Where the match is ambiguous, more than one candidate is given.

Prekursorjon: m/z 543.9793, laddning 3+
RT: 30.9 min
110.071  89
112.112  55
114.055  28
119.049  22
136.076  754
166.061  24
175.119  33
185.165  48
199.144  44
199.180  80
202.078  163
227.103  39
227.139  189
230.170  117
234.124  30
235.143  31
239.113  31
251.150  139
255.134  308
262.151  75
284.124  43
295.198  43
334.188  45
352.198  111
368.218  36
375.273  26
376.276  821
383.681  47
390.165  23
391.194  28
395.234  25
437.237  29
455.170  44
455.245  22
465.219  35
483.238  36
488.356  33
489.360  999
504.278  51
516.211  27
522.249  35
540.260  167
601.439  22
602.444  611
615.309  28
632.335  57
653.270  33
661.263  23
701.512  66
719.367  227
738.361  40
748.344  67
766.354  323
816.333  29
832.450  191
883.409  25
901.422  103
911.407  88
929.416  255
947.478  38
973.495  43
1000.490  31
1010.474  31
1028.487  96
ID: IHTMGPEYVIIK(+229.16) (99%)
Modifications: a TMT 6/10/11-plex tag on K12
Chemical formula: C73[13C]4H125N16[15N]O19S
Precursor error: -0.1 ppm
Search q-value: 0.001
Measured neutral mass: 1628.916 Da
Order not shown by the fragments: I1-H2, P6-E7
Identified fragments: y2 at 489.36 | y1 at 376.28 | Imm-Y at 136.08 | y3 at 602.44 | b7 at 766.35 | b8 at 929.42 | b5 at 540.26 | b2 at 251.15 | intact tag at 230.17 | b3 at 352.20 | a8 at 901.42 | b9 at 1028.49 | Imm-H at 110.07 | b8-18 at 911.41 | b7-18 at 748.34 | y4 at 701.51 | b7(2+) at 383.68 | b3-18 at 334.19 | internal-GPE at 284.12 | a7 at 738.36 | internal-PE at 227.10 | b4 at 483.24 | b5-18 at 522.25 | b9-18 at 1010.47 | a9 at 1000.49 | internal-HT at 239.11 | internal-PEY at 390.17 | a4 at 455.25

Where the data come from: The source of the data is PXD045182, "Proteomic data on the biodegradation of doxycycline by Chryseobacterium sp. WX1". Species: Chryseobacterium sp. P567. Digest: trypsin. Spectra were acquired by HCD fragmentation; the instrument was Orbitrap Exploris 480.